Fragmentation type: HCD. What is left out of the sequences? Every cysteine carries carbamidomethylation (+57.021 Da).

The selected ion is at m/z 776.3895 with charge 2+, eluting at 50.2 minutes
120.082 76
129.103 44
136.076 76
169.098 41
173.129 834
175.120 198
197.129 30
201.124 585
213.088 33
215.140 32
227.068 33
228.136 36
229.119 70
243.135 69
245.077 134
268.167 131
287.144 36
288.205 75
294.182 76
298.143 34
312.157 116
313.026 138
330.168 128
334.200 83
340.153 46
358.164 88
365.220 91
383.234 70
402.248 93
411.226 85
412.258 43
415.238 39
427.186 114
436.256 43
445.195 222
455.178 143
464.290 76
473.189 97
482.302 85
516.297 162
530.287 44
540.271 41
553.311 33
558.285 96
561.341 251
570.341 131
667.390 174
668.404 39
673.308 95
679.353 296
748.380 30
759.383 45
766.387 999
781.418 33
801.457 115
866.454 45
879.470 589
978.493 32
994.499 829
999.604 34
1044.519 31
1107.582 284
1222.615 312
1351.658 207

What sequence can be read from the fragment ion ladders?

Neutral mass 1550.764 Da (precursor m/z 776.3895, 2+).

Starting from water plus a proton (19.018), the y series reads from the C-terminus:
y1 175.120: +156.102 = R
y2 288.205: +113.085 = L/I
y3 402.248: +114.043 = N
y4 516.297: +114.049 = N
y5 679.353: +163.056 = Y
y6 766.387: +87.034 = S
y7 879.470: +113.083 = L/I
y8 994.499: +115.029 = D
y9 1107.582: +113.083 = L/I
y10 1222.615: +115.033 = D
y11 1351.658: +129.043 = E
From the final y ion to the whole peptide (MH+): 200.11 = a gap consistent with L/I + S, or T + V

b series, read from the N-terminus, beginning at a proton (1.007):
b2 201.124: +200.117 = a gap consistent with L/I + S, or T + V
b3 330.168: +129.044 = E
b4 445.195: +115.027 = D
b5 558.285: +113.090 = L/I
b6 673.308: +115.023 = D

From these steps alone: <gap 200.117>EDLDLSYNNLR. L = Leu or Ile.

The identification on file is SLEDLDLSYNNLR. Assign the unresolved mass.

SL accounts for the 200.117 gap (calc. 200.116).
Whole peptide: calculated 1550.758 Da, measured 1550.764.

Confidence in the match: 99%
Ion assignments:
136.076: imm Y
173.129: a2
175.120: y1
201.124: b2
215.140: internal LE-CO
227.068: internal ED-H2O
228.136: internal NL
229.119: internal DL
243.135: internal LE
245.077: internal ED
288.205: y2
312.157: b3-H2O
330.168: b3
340.153: internal LED-H2O
358.164: internal LED
402.248: y3
427.186: b4-H2O
445.195: b4
473.189: internal EDLD
516.297: y4
530.287: a5
540.271: b5-H2O
558.285: b5
673.308: b6
679.353: y5
748.380: y6-H2O
766.387: y6
879.470: y7
994.499: y8
1107.582: y9
1222.615: y10
1351.658: y11